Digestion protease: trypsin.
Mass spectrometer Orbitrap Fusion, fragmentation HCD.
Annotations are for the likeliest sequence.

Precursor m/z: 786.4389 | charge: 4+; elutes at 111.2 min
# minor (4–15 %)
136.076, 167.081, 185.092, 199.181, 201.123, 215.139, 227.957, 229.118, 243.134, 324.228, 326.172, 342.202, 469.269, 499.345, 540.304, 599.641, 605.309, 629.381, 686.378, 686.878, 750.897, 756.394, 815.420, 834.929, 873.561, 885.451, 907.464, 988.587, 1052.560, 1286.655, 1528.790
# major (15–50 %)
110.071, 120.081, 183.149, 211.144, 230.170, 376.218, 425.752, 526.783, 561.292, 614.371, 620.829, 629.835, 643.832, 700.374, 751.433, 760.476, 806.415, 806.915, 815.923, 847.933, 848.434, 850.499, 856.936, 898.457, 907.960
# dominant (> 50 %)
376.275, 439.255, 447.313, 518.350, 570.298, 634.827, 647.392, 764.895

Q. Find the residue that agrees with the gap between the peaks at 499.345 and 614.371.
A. The gap comes to 115.026. The residue that fits is aspartate (D), residue mass 115.027.

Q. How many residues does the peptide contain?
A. Residue count: 25.

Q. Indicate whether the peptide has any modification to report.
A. Yes, the peptide has a TMT 6/10/11-plex tag on the N-terminus and a TMT 6/10/11-plex tag on K25.

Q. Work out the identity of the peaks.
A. immonium H 110.071, immonium F 120.081, int PL-CO 183.149, int LD-CO 201.123, int PL 211.144, int LE-CO 215.139, int LD 229.118, tag ion 230.170, int LE 243.134, int PLL 324.228, int LLD 342.202, b5++ 376.218, y1 376.275, b6++ 425.752, int PLLD 439.255, y2 447.313, b7++ 469.269, b3 499.345, y3 518.350, b8++ 526.783, b9-H2O++ 561.292, b9++ 570.298, b4 614.371, y4-H2O 629.381, b10-H2O++ 634.827, b10++ 643.832, y4 647.392, b11++ 700.374, b5 751.433, y5 760.476, b12++ 764.895, b13-H2O++ 806.415, b13-H2O++ isotope 806.915, b13++ 815.420, b13++ isotope 815.923, b6 850.499, b14-H2O++ 856.936, y6 873.561, b15-H2O++ 907.464, b15-H2O++ isotope 907.960, y7 988.587, b8 1052.560, b10 1286.655, b12 1528.790

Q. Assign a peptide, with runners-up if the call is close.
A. [TMT6plex]-AVVDHVSDSFLETTTPLLDLIEAAK[TMT6plex] (0.99)

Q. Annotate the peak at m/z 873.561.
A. Ion y6 is the peak at m/z 873.561: the last 6 residues (LIEAAK), charge 1+.

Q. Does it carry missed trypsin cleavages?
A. No, none.